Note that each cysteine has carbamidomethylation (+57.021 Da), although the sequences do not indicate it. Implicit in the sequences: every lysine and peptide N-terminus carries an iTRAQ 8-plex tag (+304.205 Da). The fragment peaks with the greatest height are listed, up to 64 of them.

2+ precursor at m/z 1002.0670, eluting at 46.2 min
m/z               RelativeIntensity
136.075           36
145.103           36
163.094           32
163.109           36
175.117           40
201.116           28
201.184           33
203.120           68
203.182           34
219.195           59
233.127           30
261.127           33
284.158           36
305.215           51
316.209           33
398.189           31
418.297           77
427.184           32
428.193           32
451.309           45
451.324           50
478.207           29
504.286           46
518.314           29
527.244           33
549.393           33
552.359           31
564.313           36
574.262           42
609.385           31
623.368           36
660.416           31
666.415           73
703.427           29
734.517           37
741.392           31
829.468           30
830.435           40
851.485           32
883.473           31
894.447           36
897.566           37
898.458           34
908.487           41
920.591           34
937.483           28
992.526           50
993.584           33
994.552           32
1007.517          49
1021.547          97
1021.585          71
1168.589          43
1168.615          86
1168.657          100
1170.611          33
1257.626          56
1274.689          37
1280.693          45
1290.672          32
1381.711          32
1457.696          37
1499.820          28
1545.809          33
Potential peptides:
1. IQEAHLIFQDLSER (fairly confident, 90%)
PTMs: only the fixed ones | Molecular formula: C82[13C]7H143N24[15N]O27 | Precursor mass error: +20.2 ppm | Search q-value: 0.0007 | Order taken from the database: Q2-L6, F8-D10, L11-E13
Explained peaks: 175.117 = y1 +R, 504.286 = y4 +LSE, 894.447 = y7 +FQD, 1007.517 = y8 +I, 418.297 = b1 +I, 1499.820 = b10, 741.392 = b10-H2O(2+), 305.215 = whole tag

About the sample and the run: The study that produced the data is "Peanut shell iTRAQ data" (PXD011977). The sample material stems from Arachis hypogaea. Sample details: run type: fraction series; material: shell; extract: high-pH reversed-phase peptide fraction; itraq channels: mixed treatment conditions. Digestion enzyme: trypsin. MS instrument: TripleTOF 5600.